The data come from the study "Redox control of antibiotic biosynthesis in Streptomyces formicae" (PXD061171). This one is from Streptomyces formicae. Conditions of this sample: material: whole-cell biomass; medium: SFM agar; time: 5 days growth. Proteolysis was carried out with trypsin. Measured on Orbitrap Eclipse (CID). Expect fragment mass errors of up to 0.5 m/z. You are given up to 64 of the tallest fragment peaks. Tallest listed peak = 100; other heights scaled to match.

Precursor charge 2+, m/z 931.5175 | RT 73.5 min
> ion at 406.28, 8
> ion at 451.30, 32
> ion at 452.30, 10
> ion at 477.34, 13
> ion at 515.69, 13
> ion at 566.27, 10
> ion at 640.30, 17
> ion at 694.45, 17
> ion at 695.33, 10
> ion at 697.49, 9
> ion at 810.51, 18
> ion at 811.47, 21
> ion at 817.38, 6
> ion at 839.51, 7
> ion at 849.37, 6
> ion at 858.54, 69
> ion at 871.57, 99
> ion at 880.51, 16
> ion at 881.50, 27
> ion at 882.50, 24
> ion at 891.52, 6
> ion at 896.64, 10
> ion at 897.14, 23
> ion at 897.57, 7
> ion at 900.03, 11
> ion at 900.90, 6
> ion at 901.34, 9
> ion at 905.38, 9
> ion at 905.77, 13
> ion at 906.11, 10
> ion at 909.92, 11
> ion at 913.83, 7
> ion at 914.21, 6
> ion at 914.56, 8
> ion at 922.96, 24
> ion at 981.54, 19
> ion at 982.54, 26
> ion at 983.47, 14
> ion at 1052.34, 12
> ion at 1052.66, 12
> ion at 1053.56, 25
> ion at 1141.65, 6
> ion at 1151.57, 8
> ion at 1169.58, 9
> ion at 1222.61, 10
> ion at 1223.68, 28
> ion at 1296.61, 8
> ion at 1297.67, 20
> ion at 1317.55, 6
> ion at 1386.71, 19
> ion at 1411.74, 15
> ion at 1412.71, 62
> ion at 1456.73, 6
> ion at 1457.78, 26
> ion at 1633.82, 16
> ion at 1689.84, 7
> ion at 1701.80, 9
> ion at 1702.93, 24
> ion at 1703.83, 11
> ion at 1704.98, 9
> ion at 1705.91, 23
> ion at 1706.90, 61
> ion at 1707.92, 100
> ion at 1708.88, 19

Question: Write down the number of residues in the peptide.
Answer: The peptide has 11 residues.

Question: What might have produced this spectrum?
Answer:
1. (tmtpro)-TAYGLATWQDK(tmtpro) - secure, 99%

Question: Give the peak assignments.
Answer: 451.30 is y(1); 566.27 is y(2); 694.45 is y(3); 880.51 is y(4); 981.54 is y(5); 1052.66 is y(6); 1222.61 is y(8); 1456.73 is y(10); 406.28 is b(1); 477.34 is b(2); 640.30 is b(3); 697.49 is b(4); 810.51 is b(5); 881.50 is b(6); 982.54 is b(7); 1296.61 is b(9); 1411.74 is b(10); 1151.57 is b(8)-NH3; 452.30 is y(1) isotope; 983.47 is b(7) isotope

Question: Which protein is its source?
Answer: BPP domain-containing protein (KY5_6574, A0A291QJ39), residues 184 to 194.